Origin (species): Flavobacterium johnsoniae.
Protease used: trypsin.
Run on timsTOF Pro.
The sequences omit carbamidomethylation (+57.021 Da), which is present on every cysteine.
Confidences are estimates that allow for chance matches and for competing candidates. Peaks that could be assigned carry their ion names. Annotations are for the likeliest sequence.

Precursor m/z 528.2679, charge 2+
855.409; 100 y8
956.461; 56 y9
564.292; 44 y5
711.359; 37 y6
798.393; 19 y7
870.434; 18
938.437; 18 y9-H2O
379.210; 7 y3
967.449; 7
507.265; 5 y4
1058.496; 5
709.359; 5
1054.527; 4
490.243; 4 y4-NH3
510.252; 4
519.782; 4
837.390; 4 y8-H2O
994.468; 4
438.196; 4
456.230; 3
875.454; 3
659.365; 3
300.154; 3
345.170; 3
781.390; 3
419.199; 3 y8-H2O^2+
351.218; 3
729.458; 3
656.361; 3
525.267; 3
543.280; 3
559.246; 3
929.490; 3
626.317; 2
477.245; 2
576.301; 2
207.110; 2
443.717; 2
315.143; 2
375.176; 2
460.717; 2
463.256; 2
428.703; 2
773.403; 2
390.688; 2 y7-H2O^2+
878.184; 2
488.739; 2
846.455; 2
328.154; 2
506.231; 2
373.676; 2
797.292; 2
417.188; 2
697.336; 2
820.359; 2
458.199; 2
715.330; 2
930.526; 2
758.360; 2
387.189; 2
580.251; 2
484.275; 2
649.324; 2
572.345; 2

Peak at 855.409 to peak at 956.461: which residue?
Peak-to-peak difference 101.052; matches threonine (T), residue mass 101.048.

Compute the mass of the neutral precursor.
M = (m/z − 1.00728) × 2 = 1054.521 Da.

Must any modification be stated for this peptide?
No modifications to list.

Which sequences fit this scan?
VTGSFGQGFR
Confidence: confident

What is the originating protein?
Outer membrane protein beta-barrel domain-containing protein (BKM63_07515, A0A1J7CAI1), residues 69 to 78.

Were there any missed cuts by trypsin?
The peptide contains none.